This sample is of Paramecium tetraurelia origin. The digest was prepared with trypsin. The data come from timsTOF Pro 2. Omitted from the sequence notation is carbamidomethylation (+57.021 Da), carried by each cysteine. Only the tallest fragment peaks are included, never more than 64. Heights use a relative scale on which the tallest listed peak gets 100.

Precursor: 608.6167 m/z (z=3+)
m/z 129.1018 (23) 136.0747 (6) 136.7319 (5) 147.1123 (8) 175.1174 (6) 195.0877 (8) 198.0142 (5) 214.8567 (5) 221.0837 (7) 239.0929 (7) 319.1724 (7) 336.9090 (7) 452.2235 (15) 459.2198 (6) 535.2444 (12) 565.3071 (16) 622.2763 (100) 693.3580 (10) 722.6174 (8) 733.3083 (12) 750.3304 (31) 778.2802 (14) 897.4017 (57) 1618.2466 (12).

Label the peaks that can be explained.
175.1174: y1
319.1724: y3
535.2444: y5
622.2763: y6
750.3304: y7
897.4017: y8
195.0877: b2
452.2235: b5
565.3071: b6
693.3580: b7
733.3083: y7-NH3

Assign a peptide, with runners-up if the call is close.
GHSGLIQSM[+15.9949]FQSSEGSR
Confidence: very high, 99%